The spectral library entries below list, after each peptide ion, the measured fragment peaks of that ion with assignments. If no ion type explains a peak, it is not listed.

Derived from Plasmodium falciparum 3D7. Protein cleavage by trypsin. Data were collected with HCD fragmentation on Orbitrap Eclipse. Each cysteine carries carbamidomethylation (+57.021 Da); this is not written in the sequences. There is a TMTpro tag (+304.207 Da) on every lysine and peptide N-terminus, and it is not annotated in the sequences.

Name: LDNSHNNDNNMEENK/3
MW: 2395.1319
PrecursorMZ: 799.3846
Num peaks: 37
110.071 100 H immonium
229.093 42 NN internal
230.077 10 DN internal
252.109 12 HN internal
305.215 67 whole tag
344.120 10 NND internal
390.304 9 a1
418.299 19 b1
436.234 21 b5^2
451.321 47 y1
481.180 8 HNND internal
493.255 38 b6^2
533.327 47 b2
548.338 9 y2-NH3
550.277 12 b7^2
565.364 45 y2
599.278 18 b8-NH3^2
607.790 43 b8^2
647.369 43 b3
656.299 13 b9-NH3^2
656.802 13 b9-NH3^2 iso1
664.812 27 b9^2
676.395 16 y3-H2O
694.406 45 y3
706.406 26 a4
713.320 27 b10-NH3^2
716.391 11 b4-H2O
721.834 33 b10^2
734.401 82 b4
805.438 13 y4-H2O
823.449 38 y4
843.465 19 a5
871.460 19 b5
954.490 24 y5
985.506 10 b6
1068.532 15 y6
1182.576 12 y7
Match confidence: 0.99

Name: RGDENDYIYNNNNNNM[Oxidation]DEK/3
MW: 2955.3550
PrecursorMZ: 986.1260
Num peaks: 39
136.076 37 Y immonium
229.093 10 NN internal
278.113 6 YN internal
305.214 29 whole tag
317.186 12 b3^2
343.136 5 NNN internal
451.320 59 y1
461.316 11 b1
487.237 7 b6-H2O^2
496.242 100 b6^2
562.352 15 y2-H2O
577.774 35 b7^2
580.363 33 y2
616.338 7 b3-NH3
633.364 25 b3
634.316 20 b8^2
677.379 5 y3-H2O
695.390 32 y3
715.847 5 b9^2
716.348 7 b9^2 iso1
762.408 6 b4
772.870 8 b10^2
773.370 12 b10^2 iso1
778.428 18 y4-CH4SO
842.424 5 y4
876.446 6 b5
892.471 10 y5-CH4SO
974.450 17 b6-NH3
991.477 71 b6
1006.510 9 y6-CH4SO
1070.517 4 y6
1126.544 4 a7
1127.550 5 a7 iso1
1136.525 5 b7-H2O
1137.511 7 b7-NH3
1154.542 24 b7
1239.627 20 a8
1267.624 18 b8
1544.734 5 b10
Match confidence: 0.99